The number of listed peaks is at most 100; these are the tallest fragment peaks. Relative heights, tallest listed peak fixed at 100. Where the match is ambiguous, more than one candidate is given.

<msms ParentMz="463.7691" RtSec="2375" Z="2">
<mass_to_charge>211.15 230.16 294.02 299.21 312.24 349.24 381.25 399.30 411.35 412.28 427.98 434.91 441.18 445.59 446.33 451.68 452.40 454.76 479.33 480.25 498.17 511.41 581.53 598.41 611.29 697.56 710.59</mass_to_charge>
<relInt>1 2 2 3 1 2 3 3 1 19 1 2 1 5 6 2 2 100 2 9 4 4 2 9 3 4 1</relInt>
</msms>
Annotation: {"454.76": "precursor-H2O(2+)", "412.28": "y3", "598.41": "y5", "498.17": "b5-NH3", "697.56": "y6", "511.41": "y4", "299.21": "y2", "611.29": "b6-NH3", "399.30": "b4-NH3"}
Peptide: QTVSVLNR(+10)
Conf.: 99%
Theoretical neutral mass: 925.5220 Da; Precursor error: +1.7 ppm; Bonds covered: 5 of 7; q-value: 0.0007; Protein match: Coenzyme A disulfide reductase (cdr, A6QFI1); Neutral mass: 925.524 Da; Stretches of unproven order: Q1-T2, N7-R8

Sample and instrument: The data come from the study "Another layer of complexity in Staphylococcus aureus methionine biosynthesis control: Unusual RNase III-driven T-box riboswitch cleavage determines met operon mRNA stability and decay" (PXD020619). Species sampled: Staphylococcus aureus subsp. aureus str. Newman. The proteins had been digested by trypsin. Tandem mass spectra were obtained by CID. MS2 resolution: low (0.5 m/z tolerance).